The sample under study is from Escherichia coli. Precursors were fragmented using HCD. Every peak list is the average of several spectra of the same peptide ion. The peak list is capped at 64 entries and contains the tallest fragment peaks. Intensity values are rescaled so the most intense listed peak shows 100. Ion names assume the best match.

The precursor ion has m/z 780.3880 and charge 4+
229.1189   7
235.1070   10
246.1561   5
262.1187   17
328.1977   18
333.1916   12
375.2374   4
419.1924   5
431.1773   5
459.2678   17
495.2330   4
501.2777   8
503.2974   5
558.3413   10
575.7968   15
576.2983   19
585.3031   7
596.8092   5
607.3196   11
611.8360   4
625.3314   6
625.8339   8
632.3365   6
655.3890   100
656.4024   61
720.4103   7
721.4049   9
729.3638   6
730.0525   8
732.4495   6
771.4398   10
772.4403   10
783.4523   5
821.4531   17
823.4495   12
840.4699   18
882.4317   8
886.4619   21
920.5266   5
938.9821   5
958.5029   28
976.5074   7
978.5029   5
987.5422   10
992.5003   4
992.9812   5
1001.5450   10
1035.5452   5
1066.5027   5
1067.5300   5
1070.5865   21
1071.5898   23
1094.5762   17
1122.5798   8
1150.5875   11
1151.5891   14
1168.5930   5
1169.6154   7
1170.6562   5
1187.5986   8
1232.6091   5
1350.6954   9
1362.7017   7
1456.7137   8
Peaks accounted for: 246.16 y_2+ +AR, 459.27 y_4+ +NV, 558.34 y_5+ +V, 655.39 y_6+ +P, 328.20 y_6++, 783.45 y_7+ +Q, 840.47 y_8+ +G, 987.54 y_9+ +F, 1362.70 y_12+ +PMF, 235.11 b_2+ +AY, 992.98 b_17++, 1066.50 b_18++ +F, 823.45 y_8-NH3+, 1151.59 y_20-H2O++, 419.19 b_4-H2O+, 656.40 y_6+ isotope
Proposed peptide: AYTTFSQTKN(+0.98)DQLKEPMFFGQPVNVAR
Confidence: good
Formula: C140H212N36O43S
Calculated mass: 3117.5230 Da
Bonds covered: 10 of 26
Species: Escherichia coli
Order not fixed by the main ion series: A1-Y2, T3-E15, P16-M17, N24-V25, A26-R27